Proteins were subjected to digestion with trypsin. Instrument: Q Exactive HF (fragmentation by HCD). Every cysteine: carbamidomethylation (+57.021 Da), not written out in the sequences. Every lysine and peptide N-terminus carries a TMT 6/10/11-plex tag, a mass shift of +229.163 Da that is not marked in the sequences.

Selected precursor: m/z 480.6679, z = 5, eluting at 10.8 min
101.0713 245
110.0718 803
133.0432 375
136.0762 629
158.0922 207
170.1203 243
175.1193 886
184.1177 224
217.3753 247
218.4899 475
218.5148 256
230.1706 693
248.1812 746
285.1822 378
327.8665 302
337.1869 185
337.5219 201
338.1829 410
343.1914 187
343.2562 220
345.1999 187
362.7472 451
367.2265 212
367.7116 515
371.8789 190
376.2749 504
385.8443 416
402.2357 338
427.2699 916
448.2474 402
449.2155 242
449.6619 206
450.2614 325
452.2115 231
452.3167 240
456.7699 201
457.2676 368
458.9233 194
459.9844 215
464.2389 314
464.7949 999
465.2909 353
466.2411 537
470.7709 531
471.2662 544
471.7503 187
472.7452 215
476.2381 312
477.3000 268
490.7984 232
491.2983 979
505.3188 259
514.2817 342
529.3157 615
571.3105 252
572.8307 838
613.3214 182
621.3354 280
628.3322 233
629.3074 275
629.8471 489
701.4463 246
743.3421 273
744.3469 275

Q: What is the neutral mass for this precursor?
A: The expression (m/z − 1.00728) × 5 evaluates to 2398.303 Da.

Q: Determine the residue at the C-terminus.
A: Lysine, K.

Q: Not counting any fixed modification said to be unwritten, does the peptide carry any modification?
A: The answer is no.

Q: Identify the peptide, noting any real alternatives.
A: HKEQCNSEARPVEK (confident, 99%)

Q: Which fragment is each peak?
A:
376.2749 y1 +K
505.3188 y2 +E
701.4463 y4 +PV
464.7949 y6²⁺ +AR
529.3157 y7²⁺ +E
572.8307 y8²⁺ +S
629.8471 y9²⁺ +N
367.2265 b1 +H
184.1177 b1²⁺
362.7472 b2²⁺ +K
427.2699 b3²⁺ +E
285.1822 b3³⁺
491.2983 b4²⁺ +Q
327.8665 b4³⁺
571.3105 b5²⁺ +C
628.3322 b6²⁺ +N
621.3354 y9-NH3²⁺
101.0713 immonium Q
110.0718 immonium H
133.0432 immonium C(cam)
230.1706 whole tag

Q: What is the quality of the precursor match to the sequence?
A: Theoretical m/z = 480.6672, thus error = +1.5 ppm.

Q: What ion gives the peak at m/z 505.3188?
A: m/z 505.3188 is due to y2, that is, the last 2 residues (EK), charge 1+.